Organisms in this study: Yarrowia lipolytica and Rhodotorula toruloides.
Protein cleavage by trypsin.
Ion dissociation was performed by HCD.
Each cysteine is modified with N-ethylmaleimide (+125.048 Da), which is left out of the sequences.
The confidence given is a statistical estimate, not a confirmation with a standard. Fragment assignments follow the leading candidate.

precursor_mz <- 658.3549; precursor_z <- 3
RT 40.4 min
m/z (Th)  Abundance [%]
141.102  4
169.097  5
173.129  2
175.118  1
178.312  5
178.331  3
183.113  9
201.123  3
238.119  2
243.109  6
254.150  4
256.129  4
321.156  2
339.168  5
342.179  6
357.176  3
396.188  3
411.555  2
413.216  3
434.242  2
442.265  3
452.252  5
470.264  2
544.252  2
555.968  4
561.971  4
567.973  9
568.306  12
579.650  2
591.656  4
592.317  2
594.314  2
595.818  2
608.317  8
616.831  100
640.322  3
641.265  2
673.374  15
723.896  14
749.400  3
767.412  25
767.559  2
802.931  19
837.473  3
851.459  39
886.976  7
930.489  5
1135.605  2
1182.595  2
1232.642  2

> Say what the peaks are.
141.102: internal AP-CO, 169.097: internal AP, 173.129: a2, 175.118: y1, 183.113: b2-H2O, 201.123: b2, 238.119: internal SAP-H2O, 254.150: b3-H2O, 256.129: internal SAP, 339.168: internal PGSP, 357.176: internal PAST, 396.188: internal PPSN, 470.264: internal PASTL, 567.973: y17+++, 568.306: y11++, 591.656: y18+++, 608.317: y12-NH3++, 616.831: y12++, 673.374: y13++, 723.896: y14++, 767.412: y15++, 802.931: y16++, 837.473: y8, 851.459: b18++, 886.976: y18++, 930.489: y19++, 1135.605: y11, 1232.642: y12

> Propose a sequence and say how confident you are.
LSAPASTLPPSNPGSPARPR 0.99